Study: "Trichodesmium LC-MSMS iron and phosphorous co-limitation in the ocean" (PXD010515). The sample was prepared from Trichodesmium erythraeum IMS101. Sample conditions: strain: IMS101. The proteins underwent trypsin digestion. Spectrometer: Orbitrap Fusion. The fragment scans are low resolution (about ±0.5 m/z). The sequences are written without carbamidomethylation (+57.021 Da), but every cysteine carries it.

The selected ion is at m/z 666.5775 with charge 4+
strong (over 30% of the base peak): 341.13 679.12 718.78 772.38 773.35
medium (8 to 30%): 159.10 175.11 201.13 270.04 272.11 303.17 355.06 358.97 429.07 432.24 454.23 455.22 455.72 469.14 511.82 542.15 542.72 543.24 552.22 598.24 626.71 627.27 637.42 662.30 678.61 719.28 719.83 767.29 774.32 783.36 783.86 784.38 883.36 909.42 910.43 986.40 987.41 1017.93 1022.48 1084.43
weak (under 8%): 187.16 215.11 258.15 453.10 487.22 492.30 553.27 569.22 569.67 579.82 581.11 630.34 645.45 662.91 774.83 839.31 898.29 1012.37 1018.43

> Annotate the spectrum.
159.10 = b2, 175.11 = y1, 258.15 = b3, 303.17 = y2, 341.13 = b4-H2O, 432.24 = y3, 454.23 = b5-H2O, 455.22 = y7++ or b5-NH3, 511.82 = y8++, 569.22 = y9++, 627.27 = y16+++ or y10++, 630.34 = b7, 679.12 = y18+++, 718.78 = y12++, 772.38 = y6, 773.35 = y6 isotope, 783.36 = y13++, 883.36 = y15++, 909.42 = y7, 1017.93 = y18++, 1022.48 = y8

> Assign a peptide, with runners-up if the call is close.
SAVTLGTPGDAQELADDLHPQDEKR (prob. 0.99)

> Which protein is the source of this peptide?
Polyribonucleotide nucleotidyltransferase (pnp, Q115K2), residues 361 to 385.

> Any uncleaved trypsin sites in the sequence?
Missed sites: 1, after K24.

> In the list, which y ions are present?
y1, y2, y3, y6, y7, y8, y9, y12, y13, y15 and y18.